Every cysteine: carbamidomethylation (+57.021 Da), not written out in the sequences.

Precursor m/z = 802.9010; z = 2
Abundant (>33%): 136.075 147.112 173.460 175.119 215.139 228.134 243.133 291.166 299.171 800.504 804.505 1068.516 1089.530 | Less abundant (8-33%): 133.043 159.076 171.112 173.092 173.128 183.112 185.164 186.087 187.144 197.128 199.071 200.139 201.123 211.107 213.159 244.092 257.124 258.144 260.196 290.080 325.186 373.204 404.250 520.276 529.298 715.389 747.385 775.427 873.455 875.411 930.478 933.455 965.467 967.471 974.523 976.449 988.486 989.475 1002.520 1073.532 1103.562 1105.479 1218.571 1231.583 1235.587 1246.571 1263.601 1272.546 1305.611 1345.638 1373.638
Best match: ELVCEAQNTGVIGSK
Probability: 0.99
Monoisotopic mass: 1603.7876 Da; Mass error: -0.1 ppm; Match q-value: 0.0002
Interpreted peaks: 147.11: y1 +K | 291.17: y3 +GS | 404.25: y4 +I | 775.43: y8 | 974.52: y10 +AQ | 1103.56: y11 +E | 1263.60: y12 +C | 243.13: b2 +EL | 1246.57: y12-NH3 | 1345.64: y13-NH3 | 215.14: a2 | 258.14: internal TGV | 133.04: imm(C(cam))

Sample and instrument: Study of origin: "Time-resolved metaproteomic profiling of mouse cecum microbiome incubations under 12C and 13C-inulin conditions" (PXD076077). Digest: trypsin. Setup: Orbitrap Fusion, HCD.